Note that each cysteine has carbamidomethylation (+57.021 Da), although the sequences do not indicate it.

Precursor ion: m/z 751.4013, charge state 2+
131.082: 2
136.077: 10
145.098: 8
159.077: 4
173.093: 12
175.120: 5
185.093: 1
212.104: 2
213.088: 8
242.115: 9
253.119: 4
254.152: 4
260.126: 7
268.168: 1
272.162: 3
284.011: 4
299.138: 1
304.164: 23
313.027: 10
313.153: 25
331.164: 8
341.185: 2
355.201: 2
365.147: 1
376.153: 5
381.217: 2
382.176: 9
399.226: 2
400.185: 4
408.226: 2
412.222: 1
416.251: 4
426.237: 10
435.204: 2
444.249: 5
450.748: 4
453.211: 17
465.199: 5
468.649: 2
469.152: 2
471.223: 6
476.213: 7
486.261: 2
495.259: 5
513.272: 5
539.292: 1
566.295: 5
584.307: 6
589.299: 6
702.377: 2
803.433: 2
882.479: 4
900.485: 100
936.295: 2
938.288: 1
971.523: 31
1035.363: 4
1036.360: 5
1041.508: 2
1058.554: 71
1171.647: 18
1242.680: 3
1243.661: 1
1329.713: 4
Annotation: [(900.485, "y8+"), (1058.554, "y10+"), (971.523, "y9+"), (313.153, "b4-H2O+"), (304.164, "y2+"), (1171.647, "y11+"), (173.093, "b2+"), (426.237, "b5-H2O+"), (242.115, "b3-H2O+"), (331.164, "b4+"), (145.098, "a2+"), (476.213, "y4+"), (260.126, "b3+"), (589.299, "y5+"), (584.307, "b7-H2O+"), (444.249, "b5+"), (175.120, "y1+"), (513.272, "b6-H2O+"), (1329.713, "y13+"), (416.251, "a5+"), (159.077, "int(AS)"), (450.748, "y8++"), (882.479, "y8-H2O+"), (254.152, "int(SAL-H2O)"), (272.162, "int(SAL)"), (1242.680, "y12+"), (399.226, "int(LLGD)"), (131.082, "int(AS-CO)"), (702.377, "y6+"), (803.433, "y7+"), (486.261, "y9++")]
Call: TASALSAPTLLGDER
Chance of being right: 0.99
Mods: none
Molecular formula: C63H108N18O24
Neutral mass: 1500.788 Da

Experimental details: The sample analysed here came from Homo sapiens. The technique used to fragment the peptides was HCD.